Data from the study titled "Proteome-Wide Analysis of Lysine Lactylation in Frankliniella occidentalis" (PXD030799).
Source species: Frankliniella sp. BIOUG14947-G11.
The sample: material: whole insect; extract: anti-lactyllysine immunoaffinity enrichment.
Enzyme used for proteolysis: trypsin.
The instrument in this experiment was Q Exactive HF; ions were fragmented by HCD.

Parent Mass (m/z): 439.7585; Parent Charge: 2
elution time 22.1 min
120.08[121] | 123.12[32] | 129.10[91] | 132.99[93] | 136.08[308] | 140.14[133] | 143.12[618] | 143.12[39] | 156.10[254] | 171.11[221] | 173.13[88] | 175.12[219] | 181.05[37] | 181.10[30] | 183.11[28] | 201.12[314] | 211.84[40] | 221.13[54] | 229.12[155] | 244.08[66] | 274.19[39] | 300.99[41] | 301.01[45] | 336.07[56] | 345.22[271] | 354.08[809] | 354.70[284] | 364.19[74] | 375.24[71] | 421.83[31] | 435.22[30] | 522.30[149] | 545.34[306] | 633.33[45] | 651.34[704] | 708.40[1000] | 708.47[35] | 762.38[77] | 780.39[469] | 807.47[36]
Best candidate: AVYK[Lactyl]AVR
ID confidence: 90%
Chemical formula: C40H67N11O11
Calculated monoisotopic mass: 877.5022 Da
Intensity explained: 45%
Bonds covered: 6 of 6
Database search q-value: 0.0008
Measured neutral mass: 877.502 Da
Stretches of unproven order: none
Peak identities:
120.08[121] ? | 123.12[32] ? | 129.10[91] ? | 132.99[93] ? | 136.08[308] imm. Y | 140.14[133] ? | 143.12[618] a2 | 143.12[39] ? | 156.10[254] ? | 171.11[221] b2 | 173.13[88] ? | 175.12[219] y1 | 181.05[37] ? | 181.10[30] ? | 183.11[28] ? | 201.12[314] ? | 211.84[40] ? | 221.13[54] ? | 229.12[155] ? | 244.08[66] ? | 274.19[39] y2 | 300.99[41] ? | 301.01[45] ? | 336.07[56] ? | 345.22[271] y3 | 354.08[809] ? | 354.70[284] y5++ | 364.19[74] YK[Lactyl] internal | 375.24[71] ? | 421.83[31] ? | 435.22[30] YK[Lactyl]A internal | 522.30[149] ? | 545.34[306] y4 | 633.33[45] ? | 651.34[704] ? | 708.40[1000] y5 | 708.47[35] ? | 762.38[77] ? | 780.39[469] ? | 807.47[36] y6